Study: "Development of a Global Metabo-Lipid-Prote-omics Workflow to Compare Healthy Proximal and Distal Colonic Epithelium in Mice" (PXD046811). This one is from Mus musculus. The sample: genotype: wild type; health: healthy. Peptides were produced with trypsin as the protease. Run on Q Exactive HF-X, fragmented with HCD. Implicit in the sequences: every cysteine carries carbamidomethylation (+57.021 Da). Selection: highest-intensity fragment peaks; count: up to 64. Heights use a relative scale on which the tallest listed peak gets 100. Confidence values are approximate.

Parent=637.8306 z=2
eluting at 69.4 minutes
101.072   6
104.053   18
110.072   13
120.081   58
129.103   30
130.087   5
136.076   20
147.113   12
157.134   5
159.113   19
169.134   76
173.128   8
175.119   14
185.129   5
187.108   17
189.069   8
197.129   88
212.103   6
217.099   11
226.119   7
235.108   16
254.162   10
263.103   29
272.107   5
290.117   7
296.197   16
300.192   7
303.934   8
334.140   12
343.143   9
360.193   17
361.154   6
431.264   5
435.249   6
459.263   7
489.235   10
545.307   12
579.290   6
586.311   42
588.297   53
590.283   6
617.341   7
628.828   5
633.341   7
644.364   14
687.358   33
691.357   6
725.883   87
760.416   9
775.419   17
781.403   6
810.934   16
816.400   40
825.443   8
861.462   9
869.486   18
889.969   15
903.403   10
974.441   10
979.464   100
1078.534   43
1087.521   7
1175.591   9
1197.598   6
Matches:
1) VPVYETPAGWR	0.99
PTMs: none | Molecular formula: C60H87N15O16 | Calculated monoisotopic mass: 1273.6455 Da | Error: +0.9 ppm | Backbone bonds with an ion: 7 of 10 | Protein: Phosphoglucomutase-like protein 5 (Pgm5, Q8BZF8) | Position in protein: 355-365 | Measured neutral mass: 1273.647 Da | Residues the ladder does not order: P7-W10
Explained peaks: {"136.076": "immonium Y", "169.134": "a2", "175.119": "y1", "197.129": "b2", "226.119": "int(PAG)", "296.197": "b3", "360.193": "int(PVY)", "431.264": "a4", "459.263": "b4", "489.235": "int(PVYE)", "579.290": "y10-H2O^2", "586.311": "y5", "590.283": "int(PVYET)", "628.828": "parent-H2O^2", "687.358": "y6", "816.400": "y7", "979.464": "y8", "1078.534": "y9", "1175.591": "y10"}